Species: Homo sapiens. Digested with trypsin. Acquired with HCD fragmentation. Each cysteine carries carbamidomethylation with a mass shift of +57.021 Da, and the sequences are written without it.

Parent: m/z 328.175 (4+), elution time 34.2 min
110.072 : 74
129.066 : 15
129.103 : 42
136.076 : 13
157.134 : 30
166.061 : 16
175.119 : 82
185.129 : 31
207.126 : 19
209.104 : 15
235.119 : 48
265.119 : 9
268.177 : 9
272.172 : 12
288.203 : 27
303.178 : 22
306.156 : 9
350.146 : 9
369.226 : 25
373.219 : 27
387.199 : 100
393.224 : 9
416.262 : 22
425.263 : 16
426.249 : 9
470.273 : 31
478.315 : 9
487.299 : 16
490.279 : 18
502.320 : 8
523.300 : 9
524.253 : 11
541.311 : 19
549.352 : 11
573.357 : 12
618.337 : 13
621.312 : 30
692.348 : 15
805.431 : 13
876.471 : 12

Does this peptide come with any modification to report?
The answer is no.

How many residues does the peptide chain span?
The peptide is 13 residues long.

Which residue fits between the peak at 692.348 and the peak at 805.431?
Spacing 113.083 -> leucine or isoleucine (L/I), residue mass 113.084.

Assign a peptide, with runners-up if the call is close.
AGAPHALAPHPDR
Certainty: 0.99
Close rivals: nothing close

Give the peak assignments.
110.072: imm(H) | 129.066: b2 | 175.119: y1 | 306.156: internal-APH | 350.146: internal-HPD | 387.199: y3 | 393.224: internal-HALA | 490.279: internal-PHALA | 618.337: b7 | 621.312: y5 | 692.348: y6 | 805.431: y7 | 876.471: y8

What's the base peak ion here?
The peak at m/z 387.199 comes from y3, that is, the last 3 residues (PDR), charge 1+.

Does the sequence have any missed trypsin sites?
Missed cleavages: none.

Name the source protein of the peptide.
Ubiquitin carboxyl-terminal hydrolase 42 (USP42, Q9H9J4), residues 1119 to 1131.